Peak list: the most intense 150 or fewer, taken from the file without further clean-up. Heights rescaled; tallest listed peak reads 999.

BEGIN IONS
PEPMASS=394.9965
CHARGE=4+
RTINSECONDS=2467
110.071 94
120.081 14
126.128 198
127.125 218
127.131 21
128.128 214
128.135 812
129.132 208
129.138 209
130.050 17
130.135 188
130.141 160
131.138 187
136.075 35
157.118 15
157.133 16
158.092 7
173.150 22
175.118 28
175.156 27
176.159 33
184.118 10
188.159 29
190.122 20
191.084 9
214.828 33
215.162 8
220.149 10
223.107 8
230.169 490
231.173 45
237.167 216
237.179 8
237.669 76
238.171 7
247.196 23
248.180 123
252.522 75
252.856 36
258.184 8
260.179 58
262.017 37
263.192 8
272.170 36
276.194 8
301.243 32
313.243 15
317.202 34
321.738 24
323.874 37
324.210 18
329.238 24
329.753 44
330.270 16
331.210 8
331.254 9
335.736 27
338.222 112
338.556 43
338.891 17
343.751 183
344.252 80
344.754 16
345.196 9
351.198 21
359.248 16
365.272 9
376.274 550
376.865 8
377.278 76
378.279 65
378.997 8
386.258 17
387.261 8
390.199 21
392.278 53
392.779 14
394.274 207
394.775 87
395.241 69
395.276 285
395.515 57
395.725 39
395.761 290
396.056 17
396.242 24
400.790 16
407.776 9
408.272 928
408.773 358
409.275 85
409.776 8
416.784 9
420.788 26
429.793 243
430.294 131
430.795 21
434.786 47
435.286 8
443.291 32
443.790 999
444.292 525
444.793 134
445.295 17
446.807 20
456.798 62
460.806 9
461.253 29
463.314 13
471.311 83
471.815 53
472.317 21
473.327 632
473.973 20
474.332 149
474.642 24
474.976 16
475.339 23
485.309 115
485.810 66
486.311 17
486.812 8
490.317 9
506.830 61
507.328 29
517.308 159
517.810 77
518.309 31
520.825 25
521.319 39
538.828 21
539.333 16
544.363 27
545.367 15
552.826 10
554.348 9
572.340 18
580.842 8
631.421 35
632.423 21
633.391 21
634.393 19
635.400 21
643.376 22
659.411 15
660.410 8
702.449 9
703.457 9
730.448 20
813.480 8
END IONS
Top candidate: [+229.1629]-VK[+229.1629]EAM[+15.9949]APK[+229.1629]
Conf.: firm
Other possibilities: none
Mods: a TMT 6/10/11-plex tag on the N-terminus, a TMT 6/10/11-plex tag on K2, oxidation on M5 and a TMT 6/10/11-plex tag on K8 | Calculated mass: 1575.9627 Da | Precursor error: -3.7 ppm | Backbone bonds with an ion: 7 of 7 | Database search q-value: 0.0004 | Organism: Bos taurus | Precursor neutral mass: 1575.957 Da
Fragment assignments:
m/z 126.128: reporter
m/z 127.125: reporter
m/z 127.131: reporter
m/z 128.128: reporter
m/z 128.135: reporter
m/z 129.132: reporter
m/z 129.138: reporter
m/z 130.135: reporter
m/z 130.141: reporter
m/z 131.138: reporter
m/z 230.169: tag ion
m/z 231.173: tag ion isotope
m/z 237.167: y2++
m/z 237.669: y2++ isotope
m/z 238.171: y2++ 2nd isotope
m/z 301.243: a1
m/z 329.238: b1
m/z 343.751: b2++
m/z 344.252: b2++ isotope
m/z 344.754: b2++ 2nd isotope
m/z 359.248: y1-NH3
m/z 376.274: y1
m/z 377.278: y1 isotope
m/z 378.997: precursor-CH4SO++++
m/z 408.272: b3++
m/z 408.773: b3++ isotope
m/z 409.275: b3++ 2nd isotope
m/z 409.776: b3++ 3rd isotope
m/z 434.786: b4-H2O++
m/z 435.286: b4-H2O++ isotope
m/z 443.790: b4++
m/z 444.292: b4++ isotope
m/z 444.793: b4++ 2nd isotope
m/z 445.295: b4++ 3rd isotope
m/z 473.327: y2
m/z 474.332: y2 isotope
m/z 475.339: y2 2nd isotope
m/z 517.308: b5++
m/z 517.810: b5++ isotope
m/z 518.309: b5++ 2nd isotope
m/z 544.363: y3
m/z 545.367: y3 isotope
m/z 552.826: b6++

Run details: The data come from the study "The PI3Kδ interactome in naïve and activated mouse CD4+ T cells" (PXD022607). Material from Mus musculus was analysed. Recorded for this sample: material: CD4+ T cell blasts; extract: streptavidin affinity purification; mixed: p110δ-AviTag vs control pull-down, unstimulated vs TCR-stimulated. Enzymatic digestion was performed using trypsin. The fragmentation method was HCD, and the measurements were made on Q Exactive Plus.